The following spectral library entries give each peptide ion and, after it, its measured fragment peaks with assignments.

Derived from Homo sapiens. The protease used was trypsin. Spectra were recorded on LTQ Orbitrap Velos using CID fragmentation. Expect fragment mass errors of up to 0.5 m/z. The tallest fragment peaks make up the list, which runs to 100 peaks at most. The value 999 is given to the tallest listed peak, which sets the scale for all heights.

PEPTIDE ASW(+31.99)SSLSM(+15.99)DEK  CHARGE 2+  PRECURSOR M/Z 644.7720
229.15	45	?
247.25	52	?
258.36	42	y2-H2O+
276.16	96	y2+
306.16	67	?
357.14	56	?
358.33	45	?
359.09	124	?
376.40	41	?
377.36	64	b3+
382.20	54	?
391.22	84	y3+
428.28	61	?
436.24	81	a4+
459.34	43	?
464.26	184	b4+
471.31	55	?
476.11	41	?
477.24	114	?
482.38	69	?
496.25	45	?
497.39	47	?
499.51	45	?
509.11	46	?
513.59	60	?
515.29	54	?
530.68	62	?
531.40	53	?
533.40	59	b5-H2O+
534.34	45	?
535.09	60	?
538.46	153	y4+
551.57	82	b5+
554.19	51	?
556.51	71	?
557.26	57	?
561.48	54	?
565.85	102	y9++
566.60	82	?
569.26	49	?
570.21	77	?
573.53	50	?
578.44	131	?
585.78	52	?
590.47	107	?
591.43	49	?
593.45	53	?
595.40	73	?
597.77	116	?
600.41	138	?
601.41	44	?
602.19	193	?
603.74	44	?
604.50	55	?
605.43	58	?
609.28	172	?
610.32	87	?
611.56	72	?
612.18	52	?
613.15	162	?
615.66	41	?
617.61	64	?
618.41	106	?
619.56	62	?
620.60	45	?
621.81	57	?
622.85	87	?
624.39	47	?
625.35	579	y5+
627.09	934	?
628.50	135	?
629.54	43	?
630.96	47	?
632.40	44	?
634.47	76	?
635.26	197	?
636.18	999	parent-H2O++
681.47	57	?
716.97	113	?
738.56	255	y6+
739.67	55	y6+ 13C
760.14	169	?
787.27	43	?
789.63	68	?
794.63	107	?
795.55	48	?
796.87	102	?
802.78	295	?
807.72	46	?
811.58	76	?
825.55	284	y7+
826.50	103	y7+ 13C
852.21	58	?
879.69	41	?
894.57	47	y8-H2O+
895.77	60	?
912.61	342	y8+
913.61	77	y8+ 13C
1013.51	64	b9+
1130.72	42	y9+
Match probability: 0.90

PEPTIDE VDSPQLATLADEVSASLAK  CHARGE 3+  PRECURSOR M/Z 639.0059
185.21	97	?
199.20	33	?
227.18	35	?
229.27	364	?
253.23	231	?
268.40	39	?
298.20	977	?
302.57	43	?
339.45	46	?
342.40	134	?
366.56	61	?
383.34	762	?
397.75	45	?
411.30	999	?
412.35	79	?
418.53	68	y4+
424.54	46	?
454.38	68	?
480.37	46	?
489.45	174	y5+
490.36	65	y5+ 13C
499.57	34	?
508.28	123	?
519.93	47	?
524.56	62	?
526.31	81	?
527.46	120	b5+
530.58	55	?
541.61	63	?
543.55	35	?
552.61	42	y11++
567.53	51	?
576.44	609	y6+
577.44	63	y6+ 13C
583.77	79	?
594.48	33	?
595.50	52	?
601.23	34	?
603.00	171	y12++
603.71	63	?
606.88	33	?
609.58	35	?
611.37	33	?
612.18	70	?
617.04	93	?
620.63	44	?
621.46	125	?
622.54	134	b6-H2O+
624.68	43	?
626.04	35	?
627.37	215	?
629.71	99	y13-H2O++
661.97	34	?
670.64	100	b13++
673.54	51	?
675.55	269	y7+
682.55	35	?
693.78	62	?
695.43	99	?
698.77	50	?
700.08	104	?
704.49	39	?
705.48	45	?
711.49	199	b7+
714.02	48	b14++
714.72	82	?
715.92	33	?
722.25	36	?
725.83	47	?
740.53	48	?
744.46	42	?
764.50	46	?
771.42	44	?
786.59	91	y8-H2O+
794.57	59	b8-H2O+
798.66	41	?
801.75	43	?
804.77	37	?
807.97	42	?
812.67	75	b8+
813.70	70	?
818.08	43	?
840.94	74	?
842.88	52	?
846.21	82	?
849.71	43	?
851.42	58	?
852.49	92	?
857.83	38	?
875.31	69	?
882.93	37	?
885.34	104	b18++
907.79	34	?
919.75	191	?
920.69	40	?
939.58	35	?
978.86	38	?
990.63	180	y10+
992.53	33	?
1241.83	42	?
Match probability: 0.99